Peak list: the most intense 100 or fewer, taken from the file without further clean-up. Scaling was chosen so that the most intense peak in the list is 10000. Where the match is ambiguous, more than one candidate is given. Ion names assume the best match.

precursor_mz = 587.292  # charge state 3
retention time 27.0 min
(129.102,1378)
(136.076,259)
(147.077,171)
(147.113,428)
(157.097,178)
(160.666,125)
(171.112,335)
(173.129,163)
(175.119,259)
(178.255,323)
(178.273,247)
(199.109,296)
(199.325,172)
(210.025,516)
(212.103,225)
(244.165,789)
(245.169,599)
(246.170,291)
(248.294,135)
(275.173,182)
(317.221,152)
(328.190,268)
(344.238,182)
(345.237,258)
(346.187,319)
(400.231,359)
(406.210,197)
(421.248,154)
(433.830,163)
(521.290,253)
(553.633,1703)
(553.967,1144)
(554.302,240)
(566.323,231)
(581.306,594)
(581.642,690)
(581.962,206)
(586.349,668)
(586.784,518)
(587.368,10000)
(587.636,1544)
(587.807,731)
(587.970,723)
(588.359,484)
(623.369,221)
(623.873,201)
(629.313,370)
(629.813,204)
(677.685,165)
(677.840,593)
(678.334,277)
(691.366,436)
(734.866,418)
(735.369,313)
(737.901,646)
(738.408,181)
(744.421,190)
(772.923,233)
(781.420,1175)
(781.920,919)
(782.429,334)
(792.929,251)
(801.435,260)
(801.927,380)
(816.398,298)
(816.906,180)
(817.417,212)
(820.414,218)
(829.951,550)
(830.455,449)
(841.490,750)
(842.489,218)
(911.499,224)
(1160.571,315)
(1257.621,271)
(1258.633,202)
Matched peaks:
y1 175.12
y3 400.23
y6 691.37
y6++ 346.19
y7 820.41
y10 1160.57
y11 1257.62
y11++ 629.31
y12++ 677.84
y14++ 734.87
y15++ 816.40
b4 406.21
int. GGP 212.10
imm. Y 136.08
y11++ isotope 629.81
y14++ isotope 735.37
y15++ isotope 816.91
y11 isotope 1258.63
Shortlist: {"KYGGPPPGWEGPHPQR": "99%"}
Molecular formula: C81H114N24O21 | Backbone bonds with an ion: 9 of 15 | Protein match: RNA-binding protein 47 (Rbm47, Q91WT8) | Position in protein: 54-69 | Taxon: Mus musculus | Precursor neutral mass: 1758.854 Da

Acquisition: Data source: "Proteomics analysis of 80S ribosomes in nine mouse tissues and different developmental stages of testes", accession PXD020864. The sample comes from Mus musculus. Conditions of this sample: material: kidney; time: adult; extract: 80S ribosome (monosome) proteins. Digestion of the proteins employed trypsin. The mass spectrometer used was Orbitrap Fusion Lumos, with HCD as the fragmentation method.